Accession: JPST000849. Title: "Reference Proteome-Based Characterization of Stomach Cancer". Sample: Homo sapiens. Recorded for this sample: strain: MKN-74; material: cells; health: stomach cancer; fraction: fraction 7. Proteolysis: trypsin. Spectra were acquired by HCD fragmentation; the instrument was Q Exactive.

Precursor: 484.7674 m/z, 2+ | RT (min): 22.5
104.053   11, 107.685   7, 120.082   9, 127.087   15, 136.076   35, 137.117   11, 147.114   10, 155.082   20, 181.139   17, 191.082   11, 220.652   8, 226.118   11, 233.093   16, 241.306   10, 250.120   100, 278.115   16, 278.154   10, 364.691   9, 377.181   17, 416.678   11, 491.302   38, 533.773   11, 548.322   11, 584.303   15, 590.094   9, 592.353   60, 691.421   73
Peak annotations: y1 (181.139), y4 (491.302), y5 (592.353), y6 (691.421), b2 (278.115), b3 (377.181), y2-NH3 (278.154), a2 (250.120), Imm-Y (136.076)
First choice: NYVTPVNR(+6.02) (confidence 99%)
PTMs: a heavy SILAC label on R8; Calculated mass: 967.5183 Da; Error: +2.1 ppm; Backbone bonds with an ion: 4 of 7; Protein match: Growth factor receptor-bound protein 2 (GRB2, P62993); Organism: Homo sapiens; Observed mass: 967.520 Da